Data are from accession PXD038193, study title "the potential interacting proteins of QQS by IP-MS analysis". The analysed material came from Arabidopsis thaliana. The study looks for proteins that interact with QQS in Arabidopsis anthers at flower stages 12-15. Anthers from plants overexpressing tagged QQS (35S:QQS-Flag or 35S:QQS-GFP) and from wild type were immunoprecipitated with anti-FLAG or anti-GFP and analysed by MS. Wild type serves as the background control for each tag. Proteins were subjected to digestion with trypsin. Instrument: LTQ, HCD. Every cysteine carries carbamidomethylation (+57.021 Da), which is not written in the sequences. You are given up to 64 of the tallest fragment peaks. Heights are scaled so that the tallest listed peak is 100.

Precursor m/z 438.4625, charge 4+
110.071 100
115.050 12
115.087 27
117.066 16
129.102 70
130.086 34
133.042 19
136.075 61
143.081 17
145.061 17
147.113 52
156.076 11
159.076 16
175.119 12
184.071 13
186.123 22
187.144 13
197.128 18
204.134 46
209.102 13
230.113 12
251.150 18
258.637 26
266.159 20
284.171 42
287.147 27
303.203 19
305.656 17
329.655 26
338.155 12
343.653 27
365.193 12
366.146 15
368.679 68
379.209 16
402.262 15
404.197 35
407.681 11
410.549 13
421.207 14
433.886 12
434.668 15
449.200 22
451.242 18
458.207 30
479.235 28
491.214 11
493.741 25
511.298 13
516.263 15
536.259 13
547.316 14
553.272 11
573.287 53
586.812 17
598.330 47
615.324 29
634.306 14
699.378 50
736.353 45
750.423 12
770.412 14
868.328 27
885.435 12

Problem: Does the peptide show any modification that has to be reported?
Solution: No, none to report.

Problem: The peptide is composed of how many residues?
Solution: 17 residues in total.

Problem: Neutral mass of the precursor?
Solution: With 1.00728 as the proton mass, (m/z − 1.00728) × 4 = 1749.821 Da.

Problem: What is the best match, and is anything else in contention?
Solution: IGGNHIGGCDATSNLHK - 0.99

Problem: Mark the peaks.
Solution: 147.113 = y1, 284.171 = y2, 511.298 = y4, 598.330 = y5, 699.378 = y6, 770.412 = y7, 885.435 = y8, 479.235 = b5, 491.214 = b10^2, 129.102 = y1-H2O, 130.086 = y1-NH3, 266.159 = y2-H2O, 451.242 = a5, 365.193 = internal-NHI, 110.071 = imm H, 133.042 = imm C(cam)

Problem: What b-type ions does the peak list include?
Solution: b5 and b10.

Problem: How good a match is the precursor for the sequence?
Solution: Theory gives m/z 438.4627; the error is then -0.4 ppm.

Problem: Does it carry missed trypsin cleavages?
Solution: No missed cleavages.

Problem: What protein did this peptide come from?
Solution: Glutaredoxin-C2 (GRXC2, Q9FNE2), residues 72 to 88.